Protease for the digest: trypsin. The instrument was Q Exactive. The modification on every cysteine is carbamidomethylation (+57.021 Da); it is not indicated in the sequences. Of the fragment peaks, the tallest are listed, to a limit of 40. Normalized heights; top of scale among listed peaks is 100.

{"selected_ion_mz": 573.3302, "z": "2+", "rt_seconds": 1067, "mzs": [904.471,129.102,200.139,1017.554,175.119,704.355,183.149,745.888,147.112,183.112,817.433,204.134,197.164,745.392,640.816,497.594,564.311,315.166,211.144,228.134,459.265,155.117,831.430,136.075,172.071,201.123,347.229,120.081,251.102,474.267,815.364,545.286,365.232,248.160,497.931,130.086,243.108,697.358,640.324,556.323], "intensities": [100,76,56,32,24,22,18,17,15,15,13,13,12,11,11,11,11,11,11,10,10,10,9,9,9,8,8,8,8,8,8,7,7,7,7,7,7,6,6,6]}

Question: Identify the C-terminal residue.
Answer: Arginine, written R.

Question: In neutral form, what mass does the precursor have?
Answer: 1144.646 Da = 2 × (m/z − 1.00728).

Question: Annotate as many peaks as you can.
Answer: y1+ at 175.119, y4+ at 474.267, y6+ at 704.355, y7+ at 817.433, y8+ at 904.471, y9+ at 1017.554

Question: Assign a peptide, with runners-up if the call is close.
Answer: KISITEGIER
Estimated probability: 99%

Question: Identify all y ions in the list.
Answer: y1, y4, y6, y7, y8 and y9.

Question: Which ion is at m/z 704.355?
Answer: The signal at m/z 704.355 corresponds to y6+, namely the last 6 residues (TEGIER), charge 1+.